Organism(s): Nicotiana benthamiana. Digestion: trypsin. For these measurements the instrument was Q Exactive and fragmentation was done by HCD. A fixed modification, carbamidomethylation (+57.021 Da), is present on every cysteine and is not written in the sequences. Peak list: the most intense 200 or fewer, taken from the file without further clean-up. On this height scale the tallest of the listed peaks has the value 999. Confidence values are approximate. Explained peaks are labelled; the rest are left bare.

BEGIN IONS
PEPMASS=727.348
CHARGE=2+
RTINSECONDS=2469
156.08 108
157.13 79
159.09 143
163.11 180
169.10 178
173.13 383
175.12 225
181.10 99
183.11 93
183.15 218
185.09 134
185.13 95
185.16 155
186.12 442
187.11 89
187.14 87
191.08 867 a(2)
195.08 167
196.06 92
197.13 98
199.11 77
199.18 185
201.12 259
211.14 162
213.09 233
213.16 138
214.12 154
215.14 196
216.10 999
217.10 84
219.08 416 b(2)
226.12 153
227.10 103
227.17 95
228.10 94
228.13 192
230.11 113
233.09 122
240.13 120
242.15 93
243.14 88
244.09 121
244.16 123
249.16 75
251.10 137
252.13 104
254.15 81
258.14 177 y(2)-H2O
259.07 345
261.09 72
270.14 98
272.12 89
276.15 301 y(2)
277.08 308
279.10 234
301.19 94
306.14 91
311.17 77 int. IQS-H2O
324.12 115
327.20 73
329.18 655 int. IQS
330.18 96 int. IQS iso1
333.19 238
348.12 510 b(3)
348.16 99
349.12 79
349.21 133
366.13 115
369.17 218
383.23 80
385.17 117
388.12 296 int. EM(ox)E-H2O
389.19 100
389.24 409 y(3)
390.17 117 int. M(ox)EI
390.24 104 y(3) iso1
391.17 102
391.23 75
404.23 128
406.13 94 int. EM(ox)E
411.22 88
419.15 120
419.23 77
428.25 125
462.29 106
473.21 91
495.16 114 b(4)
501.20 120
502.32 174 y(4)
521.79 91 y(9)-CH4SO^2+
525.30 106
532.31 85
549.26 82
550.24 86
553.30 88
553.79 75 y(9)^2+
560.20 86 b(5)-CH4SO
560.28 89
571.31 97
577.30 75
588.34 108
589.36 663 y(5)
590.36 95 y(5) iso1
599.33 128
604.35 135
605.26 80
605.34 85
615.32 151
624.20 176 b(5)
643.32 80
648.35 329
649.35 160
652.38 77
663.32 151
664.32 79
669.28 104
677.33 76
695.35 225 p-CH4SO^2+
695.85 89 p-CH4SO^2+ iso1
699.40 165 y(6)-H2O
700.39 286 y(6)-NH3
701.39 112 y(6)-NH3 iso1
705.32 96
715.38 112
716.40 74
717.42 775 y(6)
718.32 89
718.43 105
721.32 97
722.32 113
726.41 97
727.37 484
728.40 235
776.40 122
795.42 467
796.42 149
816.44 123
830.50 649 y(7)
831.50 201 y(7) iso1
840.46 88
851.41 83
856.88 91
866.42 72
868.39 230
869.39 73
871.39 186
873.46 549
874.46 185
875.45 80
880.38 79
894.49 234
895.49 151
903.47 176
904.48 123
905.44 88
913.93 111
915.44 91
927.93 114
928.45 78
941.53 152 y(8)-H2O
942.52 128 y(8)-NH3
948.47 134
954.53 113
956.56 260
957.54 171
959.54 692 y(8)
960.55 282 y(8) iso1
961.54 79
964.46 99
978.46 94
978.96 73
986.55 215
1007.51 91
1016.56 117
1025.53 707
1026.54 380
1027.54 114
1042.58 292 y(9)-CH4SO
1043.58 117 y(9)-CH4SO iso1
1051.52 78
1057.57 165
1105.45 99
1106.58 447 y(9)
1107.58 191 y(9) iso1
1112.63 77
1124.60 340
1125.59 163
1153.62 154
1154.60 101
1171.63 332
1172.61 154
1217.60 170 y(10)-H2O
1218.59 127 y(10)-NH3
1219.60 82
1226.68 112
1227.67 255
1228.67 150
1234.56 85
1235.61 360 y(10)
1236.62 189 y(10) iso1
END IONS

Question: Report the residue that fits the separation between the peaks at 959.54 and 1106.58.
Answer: Gap: 147.04 | Match: methionine (M) with oxidation | Residue mass: 147.04

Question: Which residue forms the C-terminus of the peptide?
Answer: Lysine, symbol K.

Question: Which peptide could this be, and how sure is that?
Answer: {"SMEM(ox)EIQSLLEK": 0.99}

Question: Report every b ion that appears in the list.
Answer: b2, b3, b4 and b5.

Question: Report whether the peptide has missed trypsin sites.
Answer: Missed sites: 0.

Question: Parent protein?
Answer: Golgi SNAP receptor complex member 1 (LOC104239996, A0A1U7Y2S5, Nicotiana sylvestris), residues 65 to 76 (shared; other genes: 2).

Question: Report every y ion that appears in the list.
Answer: y2, y3, y4, y5, y6, y7, y8, y9 and y10.